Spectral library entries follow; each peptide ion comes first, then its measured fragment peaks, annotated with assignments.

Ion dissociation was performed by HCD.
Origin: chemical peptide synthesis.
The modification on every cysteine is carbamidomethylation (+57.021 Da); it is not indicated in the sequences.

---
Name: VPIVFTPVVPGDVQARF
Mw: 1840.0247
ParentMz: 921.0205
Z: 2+
mz: [1644.91,1531.83,1432.76,1415.74,1414.76,1388.73,1285.69,1267.68,1241.66,1184.64,1167.63,1087.59,1037.58,988.52,952.59,912.51,912.02,889.45,872.43,862.98,862.48,853.52,792.40,754.45,742.38,708.37,707.88,657.40,643.36,639.39,629.40,620.35,613.37,612.38,611.39,592.82,558.33,556.35,544.32,540.32,530.34,528.35,526.30,521.28,514.30,511.33,497.23,492.32,465.31,459.26,457.28,445.24,443.27,441.25,429.29,411.26,409.28,397.25,393.25,381.29,366.24,348.19,330.18,310.21,298.18,296.20,292.20,282.22,249.12,247.14,228.17,219.15,213.16,211.14,197.13,185.17,183.15,169.13]
i: [30,94,291,20,17,11,287,18,45,999,20,47,24,77,13,23,15,384,48,17,12,20,12,15,11,12,12,73,13,95,30,201,19,21,16,20,87,111,16,132,20,79,15,15,17,15,10,32,21,12,168,24,13,12,49,11,255,16,18,152,16,35,39,718,22,53,40,36,19,40,12,13,20,223,300,10,121,110]
ion: ["y15","y14","y13","y13-17","y13-18",null,"y12","y12-18",null,"y11","y11-17","y10",null,"y9","b9","prec-17^2","prec-18^2","y8","y8-17","y16-18^2 isotope","y16-18^2","b8","y7","b7",null,"y13-17^2","y13-18^2","b6",null,"b6-18","a6","y5",null,null,null,"y11^2","int(PIVFT)","b5",null,null,null,"a5",null,"y4",null,null,"int(PGDVQ)",null,null,null,"int(PIVF)",null,null,null,null,null,"b4","int(TPVV)",null,"a4",null,"int(VFT)","int(VFT-18)","b3","int(TPV)","int(PVV)","b3-18","a3","int(FT)","int(VF)",null,"int(VF-28)","int(IV)","int(PI)","b2","int(IV-28)","int(PI-28)","a2"]
Match confidence: 99%

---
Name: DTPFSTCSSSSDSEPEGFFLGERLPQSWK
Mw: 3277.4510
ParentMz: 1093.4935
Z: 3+
mz: [1531.70,1484.69,1483.67,1483.19,1479.71,1409.63,1366.12,1315.60,1235.58,1231.59,1230.10,1212.60,1193.58,1192.56,1192.07,1173.59,1152.57,1151.56,1148.54,1105.52,1105.05,1101.54,1087.51,1087.18,1085.04,1084.56,1083.54,1082.86,1082.47,1081.49,1079.50,1079.19,1078.88,1078.49,1076.51,1076.06,1075.81,1075.53,1075.19,1073.55,1073.15,1072.85,1072.54,1072.21,1071.52,1069.50,1068.51,1067.83,1067.53,1065.51,1063.50,1062.02,1061.52,1056.52,1055.81,1055.50,1055.13,1049.53,1048.05,1021.47,1018.17,1017.49,1015.79,1015.47,1013.52,1011.48,1010.13,1009.46,1007.51,1004.49,1004.01,1003.48,999.51,992.45,981.01,960.49,900.97,896.48,895.97,892.46,809.31,791.30,782.92,680.88,632.34,631.27,613.26,551.30,550.80,548.23,530.23,461.20,433.21,332.16,296.12,245.13,217.13,217.08,189.09,175.12]
i: [47,27,42,32,18,126,120,135,128,19,18,23,36,104,93,19,44,36,66,83,60,64,239,19,171,142,25,18,78,62,55,34,44,35,50,36,25,85,22,55,33,56,53,19,37,22,18,18,48,46,19,53,34,22,42,34,22,18,29,999,21,72,115,56,18,31,41,27,21,65,44,22,25,18,50,28,21,81,102,18,19,25,22,26,18,43,20,21,19,33,23,46,22,31,44,28,23,38,26,25]
ion: ["y27^2",null,null,"y26^2",null,"y25^2","b25^2","y23^2","y22^2",null,null,null,null,null,"y21^2",null,null,null,"y20^2",null,"y19^2",null,"prec-18^3",null,null,null,"y9-17",null,null,null,null,null,null,null,null,null,null,null,null,null,null,null,null,null,null,null,null,null,null,null,null,"y18^2 isotope","y18^2",null,null,null,null,null,null,"y27^3",null,null,null,null,null,null,null,null,null,null,"y17^2",null,null,null,null,"y16^2",null,null,"y15^2",null,"b7","b7-18","y13^2","y11^2",null,"b6-18",null,null,"y9^2","b5","b5-18","b4","a4","int(PFS)","b3-18",null,null,"b2","a2",null]
Match confidence: 99%

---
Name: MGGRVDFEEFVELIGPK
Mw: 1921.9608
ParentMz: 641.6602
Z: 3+
mz: [1169.49,1168.51,1165.76,1140.51,1128.56,1039.54,1031.57,1021.44,1013.53,993.44,928.53,924.49,912.47,902.54,896.46,892.40,890.40,887.48,864.40,838.45,837.93,829.43,782.45,781.46,777.44,765.42,764.36,763.35,761.36,755.47,735.36,733.37,686.35,682.39,656.40,652.33,632.31,618.30,616.29,596.79,596.29,583.32,557.32,552.96,537.30,527.35,513.29,511.23,489.27,485.24,454.28,433.21,414.27,376.19,368.18,356.21,354.15,344.19,342.20,341.19,301.19,283.18,279.16,277.12,261.16,249.12,247.14,245.13,244.17,243.13,235.11,229.12,229.10,227.18,226.15,221.13,219.15,217.13,215.14,215.10,211.14,201.12,199.18,197.13,187.11,185.13,183.15,175.12,169.10,155.08,147.11,136.08,130.09,129.10,127.09,120.08,110.07,104.05,102.06,101.07]
i: [51,89,45,42,75,49,81,398,109,147,89,49,84,225,89,363,123,43,133,42,51,88,57,146,47,222,65,221,140,324,45,60,44,96,463,141,58,52,372,49,40,54,45,41,75,176,69,41,43,120,45,42,227,107,93,40,69,74,113,69,638,49,73,48,42,75,102,122,219,93,54,70,49,58,45,50,237,157,79,105,77,73,79,40,51,42,75,108,46,62,128,112,40,121,48,999,83,175,170,45]
ion: [null,"b10",null,"a10",null,null,"y9","b9",null,"a9",null,null,null,"y8","y16^2","b8",null,null,null,null,null,null,null,null,null,null,null,"b7",null,"y7","a7",null,null,null,"y6",null,null,null,"b6",null,null,null,null,null,null,"y5",null,null,"int(FVEL)",null,null,null,"y4","int(EFV)",null,"int(ELI)",null,null,"int(VEL)",null,"y3","y3-18",null,"int(FE)",null,"int(FE-28)","int(FV)",null,"y2","int(EL)",null,"int(VE)",null,"int(LI)","y2-18",null,"int(FV-28)",null,"int(EL-28)","int(VD)",null,"int(VE-28)","int(LI-28)",null,"int(VD-28)",null,null,null,null,"int(GP)","y1",null,"y1-17","y1-18","int(GP-28)","imm F",null,"imm M","imm E",null]
Match confidence: 99%

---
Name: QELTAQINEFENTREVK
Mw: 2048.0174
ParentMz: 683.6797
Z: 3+
mz: [1378.70,1361.67,1276.58,1265.61,1248.59,1247.60,1151.57,1137.52,1133.55,1022.53,1020.45,1009.49,1005.50,1004.52,894.43,880.45,875.46,858.44,857.46,840.43,839.93,789.40,777.35,767.40,766.41,753.88,746.41,745.37,744.87,736.36,729.38,689.85,681.34,653.33,633.30,632.38,625.32,618.32,576.29,567.28,543.29,542.29,531.32,526.26,525.27,511.77,508.24,507.26,505.25,501.24,481.24,480.25,468.21,455.21,454.23,437.20,436.22,414.23,410.20,391.16,371.19,357.17,354.16,353.18,339.17,326.17,308.16,303.20,301.15,268.17,258.11,249.12,246.18,244.09,242.15,241.08,240.10,230.11,228.13,226.08,225.12,216.10,215.14,214.15,213.09,212.10,200.10,197.13,196.15,195.08,187.14,183.08,173.09,167.08,147.11,145.10,130.09,129.10,129.07,120.08]
i: [363,108,142,999,290,102,441,132,182,936,83,115,175,82,170,130,758,179,162,130,103,175,104,89,193,119,659,339,159,101,184,270,95,981,272,239,103,105,99,105,104,260,155,144,450,198,218,147,105,102,94,114,94,379,201,696,200,173,86,90,222,100,281,295,152,231,146,90,419,161,511,95,373,308,96,337,639,563,196,130,124,154,363,300,320,420,724,524,90,353,204,177,267,162,452,241,297,276,304,419]
ion: ["y11","y11-17",null,"y10","y10-17","y10-18","y9",null,null,"y8",null,"b9-18","y8-17","y8-18",null,"b8-18","y7","y7-17",null,"y14^2 isotope","y14^2","y13^2",null,null,"b7-18","y12^2","y6","y12-17^2","y12-18^2",null,"y6-17","y11^2","y11-17^2","b6-18",null,"y5",null,null,"y9^2","y9-18^2",null,null,"y4",null,"b5-18","y8^2",null,null,null,"int(ENTR)",null,null,null,"b4-17","b4-18",null,null,"int(LTAQ)",null,"int(NEF)","b3",null,"b3-17","b3-18",null,null,null,null,"int(TAQ)",null,"b2",null,"y2","int(NE)","int(QI)","b2-17","b2-18","a2","int(IN)","int(NE-18)",null,"int(NT)","int(LT)","int(QI-28)",null,null,"int(AQ)","int(LT-18)",null,null,"int(LT-28)",null,"int(TA)",null,"y1","int(TA-28)","y1-17","y1-18",null,"imm F"]
Match confidence: 99%